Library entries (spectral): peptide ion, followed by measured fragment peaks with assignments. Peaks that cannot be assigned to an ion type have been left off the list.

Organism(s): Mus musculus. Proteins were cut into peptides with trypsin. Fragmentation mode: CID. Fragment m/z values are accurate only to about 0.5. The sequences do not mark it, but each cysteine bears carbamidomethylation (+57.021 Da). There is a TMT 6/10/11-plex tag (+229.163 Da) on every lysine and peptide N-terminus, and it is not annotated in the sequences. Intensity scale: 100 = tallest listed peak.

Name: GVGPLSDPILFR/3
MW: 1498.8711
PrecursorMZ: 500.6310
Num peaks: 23
323.4 100 y5²⁺
327.3 53 b5²⁺
361.7 5 b6-H2O²⁺
370.8 34 b6²⁺
380.8 21 y6²⁺
386.2 5 b2
419.3 40 b7-H2O²⁺
424.3 21 y7²⁺
428.4 47 b7²⁺
476.8 17 b8²⁺
494.6 66 precursor-H2O³⁺
533.3 9 b9²⁺
548.3 7 y4
589.8 21 b10²⁺
645.2 77 y5
646.3 17 y5 isotope
653.2 20 b5
663.4 7 b11²⁺
740.2 9 b6
760.2 13 y6
847.2 15 y7
855.2 30 b7
856.3 9 b7 isotope
Chance of being right: 99%

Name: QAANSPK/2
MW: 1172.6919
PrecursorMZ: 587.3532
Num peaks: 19
330.2 13 a1
358.2 39 b1
376.2 14 y1
377.2 4 y1 isotope
401.2 5 a2
429.2 28 b2
473.2 51 y2
474.2 5 y2 isotope
500.3 26 b3
560.4 36 y3
578.6 100 precursor-H2O²⁺
614.2 22 b4
657.2 5 y4-NH3
674.2 28 y4
701.2 36 b5
702.3 4 b5 isotope
745.2 30 y5
746.3 5 y5 isotope
816.2 57 y6
Chance of being right: 99%